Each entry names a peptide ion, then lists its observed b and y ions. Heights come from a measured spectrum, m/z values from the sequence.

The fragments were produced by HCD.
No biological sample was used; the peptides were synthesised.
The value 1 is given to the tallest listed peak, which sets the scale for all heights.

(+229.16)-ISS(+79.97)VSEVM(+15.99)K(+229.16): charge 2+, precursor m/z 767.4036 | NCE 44
343.2543/1.000 b(1)
376.2757/0.650 y(1)
430.2863/0.410 b(2)
523.3112/0.040 y(2)
622.3796/0.020 y(3)

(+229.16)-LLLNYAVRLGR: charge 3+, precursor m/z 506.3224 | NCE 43
175.1190/0.330 y(1)
232.1404/0.130 y(2)
251.1664/0.020 y(4)^2
300.7007/0.030 y(5)^2
336.2192/0.050 y(6)^2
343.2543/0.580 b(1)
345.2245/0.290 y(3)
417.7509/0.080 y(7)^2
456.3383/1.000 b(2)
474.7723/0.080 y(8)^2
501.3256/0.030 y(4)
531.3143/0.160 y(9)^2
569.4224/0.460 b(3)
586.8713/0.050 b(8)^2
587.8564/0.260 y(10)^2
600.3940/0.030 y(5)
671.4311/0.070 y(6)
671.9241/0.060 b(10)^2
683.4653/0.530 b(4)
834.4944/0.030 y(7)
846.5287/0.070 b(5)
917.5658/0.040 b(6)
948.5374/0.050 y(8)
1016.6342/0.010 b(7)
1061.6215/0.020 y(9)

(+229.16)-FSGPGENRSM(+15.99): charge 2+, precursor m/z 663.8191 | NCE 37
166.0532/0.150 y(1)
253.0853/0.160 y(2)
377.2386/0.560 b(1)
464.2707/0.400 b(2)
521.2921/0.730 b(3)
523.2293/0.190 y(4)
537.7802/0.590 b(8)^2
581.2961/0.260 b(9)^2
675.3663/0.450 b(5)
804.4089/1.000 b(6)
806.3461/0.070 y(7)
863.3676/0.080 y(8)
918.4518/0.470 b(7)
950.3996/0.180 y(9)

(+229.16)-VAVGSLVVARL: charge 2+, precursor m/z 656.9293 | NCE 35
132.1019/0.080 y(1)
288.2030/0.090 y(2)
329.2386/1.000 b(1)
359.2401/0.080 y(3)
379.2502/0.030 y(7)^2
458.3085/0.100 y(4)
499.3441/0.420 b(3)
556.3656/0.130 b(4)
557.3770/0.120 y(5)
591.3820/0.960 b(10)^2
643.3976/0.390 b(5)
670.4610/0.060 y(6)
756.4817/0.770 b(6)
757.4930/0.290 y(7)
814.5145/0.530 y(8)
855.5501/0.610 b(7)
913.5829/0.360 y(9)
954.6185/0.220 b(8)
984.6201/0.970 y(10)
1025.6556/0.120 b(9)

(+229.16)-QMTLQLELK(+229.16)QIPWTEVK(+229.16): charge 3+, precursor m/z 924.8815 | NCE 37
358.2288/0.460 b(1)
376.2757/0.470 y(1)
475.3441/0.290 y(2)
489.2693/0.220 b(2)
494.7869/0.010 y(6)^2
590.3170/0.330 b(3)
604.3867/0.160 y(3)
703.4010/0.230 b(4)
705.4344/0.300 y(4)
772.4677/0.440 b(9)^2
793.9872/0.030 y(9)^2
831.4596/0.440 b(5)
836.4970/0.580 b(10)^2
850.5292/0.040 y(10)^2
891.5137/0.110 y(5)
893.0391/0.190 b(11)^2
915.0505/0.010 y(11)^2
941.5654/0.020 b(12)^2
944.5436/0.230 b(6)
971.5925/0.030 y(12)^2
988.5665/1.000 y(6)
1034.6051/0.010 b(13)^2
1035.6218/0.010 y(13)^2
1073.5863/0.340 b(7)
1092.1638/0.020 y(14)^2
1101.6505/0.110 y(7)
1142.6876/0.020 y(15)^2
1149.6503/0.010 b(15)^2
1186.6703/0.180 b(8)
1208.2079/0.020 y(16)^2
1229.7091/0.050 y(8)
1543.9282/0.050 b(9)
1586.9670/0.020 y(9)
1671.9868/0.050 b(10)
1785.0708/0.020 b(11)